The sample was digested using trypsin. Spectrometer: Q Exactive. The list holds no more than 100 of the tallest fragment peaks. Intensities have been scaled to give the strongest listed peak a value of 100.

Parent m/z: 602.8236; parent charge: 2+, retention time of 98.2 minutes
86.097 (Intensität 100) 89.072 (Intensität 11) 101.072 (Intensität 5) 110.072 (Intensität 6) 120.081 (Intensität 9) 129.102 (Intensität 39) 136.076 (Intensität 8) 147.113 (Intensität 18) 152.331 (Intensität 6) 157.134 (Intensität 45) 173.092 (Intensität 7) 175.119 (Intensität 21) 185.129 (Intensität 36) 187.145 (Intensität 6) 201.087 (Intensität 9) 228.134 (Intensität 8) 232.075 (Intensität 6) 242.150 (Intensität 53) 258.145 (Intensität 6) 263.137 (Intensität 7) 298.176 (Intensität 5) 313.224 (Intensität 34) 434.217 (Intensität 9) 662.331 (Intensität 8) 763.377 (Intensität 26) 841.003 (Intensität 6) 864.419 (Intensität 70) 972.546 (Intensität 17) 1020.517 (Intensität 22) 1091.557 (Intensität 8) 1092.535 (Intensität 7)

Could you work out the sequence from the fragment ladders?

Converting the precursor at m/z 602.8236 (2+) to neutral mass gives 1203.633 Da.

y series, read from the C-terminus, starting from water plus a proton (19.018):
y1 175.119: +156.101 = R
y3 434.217: +259.098 = maybe C(+57.02) + V, or M + Q; order not shown
y5 662.331: +228.114 = maybe D + L/I, or E + V; order not shown
y6 763.377: +101.046 = T
y7 864.419: +101.042 = T
y 1020.517: +156.098 = maybe R, or G + V; order not shown
y 1091.557: +71.040 = A
Intact peptide (MH+) less the final y ion: 113.08 = L/I

Take a proton (1.007) as the start and read the b series from the N-terminus:
b2 185.129: +184.122 = maybe A + L/I; order not shown
b3 242.150: +57.021 = G

Given the precursor mass, the b ion at 242.150 and the y ion at 864.419 break bonds that are 99.08 apart: V

Reading, N- to C-terminus: LAGVTT<gap 228.114><gap 259.098>R (unresolved stretches are given as masses). Any L could be I.

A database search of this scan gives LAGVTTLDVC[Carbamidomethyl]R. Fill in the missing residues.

LD accounts for the 228.114 gap (calc. 228.111).
VC[Carbamidomethyl] accounts for the 259.098 gap (calc. 259.099).
Its calculated mass is 1203.628 Da, and the precursor gives 1203.633.

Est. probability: 0.99
Peak labels: immonium L/I (86.097); y7 (864.419); b3 (242.150); a2 (157.134); b2 (185.129); y6 (763.377); y9 (1020.517); y1 (175.119); y3 (434.217); y5 (662.331); AGV internal (228.134); y10 (1091.557); GVT internal (258.145)